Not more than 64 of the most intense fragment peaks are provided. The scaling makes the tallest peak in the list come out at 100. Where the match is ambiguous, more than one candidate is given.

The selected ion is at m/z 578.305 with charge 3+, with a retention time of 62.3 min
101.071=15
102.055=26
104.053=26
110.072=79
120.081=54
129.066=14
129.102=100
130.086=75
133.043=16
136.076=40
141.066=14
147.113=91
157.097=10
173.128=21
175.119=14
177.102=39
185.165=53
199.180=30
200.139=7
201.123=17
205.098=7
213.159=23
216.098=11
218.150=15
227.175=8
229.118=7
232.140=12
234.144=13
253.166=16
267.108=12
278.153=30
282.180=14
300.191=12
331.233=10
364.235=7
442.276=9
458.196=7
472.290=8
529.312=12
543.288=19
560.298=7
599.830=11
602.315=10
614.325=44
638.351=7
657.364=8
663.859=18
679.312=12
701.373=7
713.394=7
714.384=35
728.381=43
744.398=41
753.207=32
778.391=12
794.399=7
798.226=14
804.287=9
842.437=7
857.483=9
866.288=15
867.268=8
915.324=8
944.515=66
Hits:
1. LRGTADVTRDLQEMK, probability 99%
Backbone bonds with an ion: 7 of 14
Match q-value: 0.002
Measured neutral mass: 1731.893 Da
Residues the ladder does not order: L1-D6, T8-D10
Matched peaks:
imm. Q 101.071
imm. E 102.055
imm. M 104.053
y1-H2O 129.102
y1-NH3 130.086
y1 147.113
b2-NH3 253.166
y2 278.153
b10 2+ 543.288
y9 2+ 560.298
b11 2+ 599.830
b6 614.325
b12 2+ 663.859
b7 713.394
b13 2+ 728.381

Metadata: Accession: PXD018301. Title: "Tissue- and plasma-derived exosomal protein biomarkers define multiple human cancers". Species listed for the study: Homo sapiens and Mus musculus. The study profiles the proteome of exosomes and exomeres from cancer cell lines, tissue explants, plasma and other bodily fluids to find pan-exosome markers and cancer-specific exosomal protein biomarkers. Conditions of this sample: strain: Pan02 (pancreatic cancer cell line); material: exosomes from cell culture supernatant; extract: sequential ultracentrifugation, tryptic digest. Protease for the digest: trypsin. These are HCD spectra.